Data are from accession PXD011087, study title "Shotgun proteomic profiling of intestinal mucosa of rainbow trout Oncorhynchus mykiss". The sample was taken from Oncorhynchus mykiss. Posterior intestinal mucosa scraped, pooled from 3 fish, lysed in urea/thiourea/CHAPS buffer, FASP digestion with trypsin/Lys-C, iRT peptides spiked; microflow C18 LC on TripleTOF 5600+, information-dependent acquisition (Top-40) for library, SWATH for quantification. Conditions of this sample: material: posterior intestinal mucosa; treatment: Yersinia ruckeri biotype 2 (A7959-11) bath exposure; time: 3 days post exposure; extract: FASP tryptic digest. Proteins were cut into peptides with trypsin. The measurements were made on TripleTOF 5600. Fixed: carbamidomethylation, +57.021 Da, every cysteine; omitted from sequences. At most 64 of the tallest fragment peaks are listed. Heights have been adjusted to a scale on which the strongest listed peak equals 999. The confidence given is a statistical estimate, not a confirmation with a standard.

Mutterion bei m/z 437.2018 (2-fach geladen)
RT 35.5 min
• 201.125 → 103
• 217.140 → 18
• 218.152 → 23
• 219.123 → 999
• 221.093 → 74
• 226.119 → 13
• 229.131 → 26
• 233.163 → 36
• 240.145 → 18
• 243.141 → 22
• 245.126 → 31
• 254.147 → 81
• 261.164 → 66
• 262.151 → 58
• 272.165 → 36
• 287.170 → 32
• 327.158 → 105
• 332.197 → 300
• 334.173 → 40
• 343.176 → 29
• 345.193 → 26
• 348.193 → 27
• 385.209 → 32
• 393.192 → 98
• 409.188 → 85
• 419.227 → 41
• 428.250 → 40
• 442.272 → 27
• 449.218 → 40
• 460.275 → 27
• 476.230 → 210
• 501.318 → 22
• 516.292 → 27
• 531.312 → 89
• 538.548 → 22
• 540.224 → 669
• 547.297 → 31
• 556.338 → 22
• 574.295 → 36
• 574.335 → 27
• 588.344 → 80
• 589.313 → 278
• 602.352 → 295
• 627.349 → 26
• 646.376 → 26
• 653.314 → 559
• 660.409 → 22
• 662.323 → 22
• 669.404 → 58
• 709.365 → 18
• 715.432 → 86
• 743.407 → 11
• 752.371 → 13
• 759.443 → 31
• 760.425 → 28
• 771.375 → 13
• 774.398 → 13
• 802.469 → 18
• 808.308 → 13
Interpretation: GYIMM[+15.9949]SR, probability 55%; GYIM[+15.9949]MSR, probability 40%
Species: Oncorhynchus mykiss
Marked peaks (first sequence): 540.224: y4 | 653.314: y5 | 589.313: y5-CH4SO | 476.230: y4-CH4SO | 327.158: y5++ | 409.188: y3 | 221.093: b2 | 262.151: y2 | 334.173: b3 | 245.126: y2-NH3 | 752.371: y6-CH4SO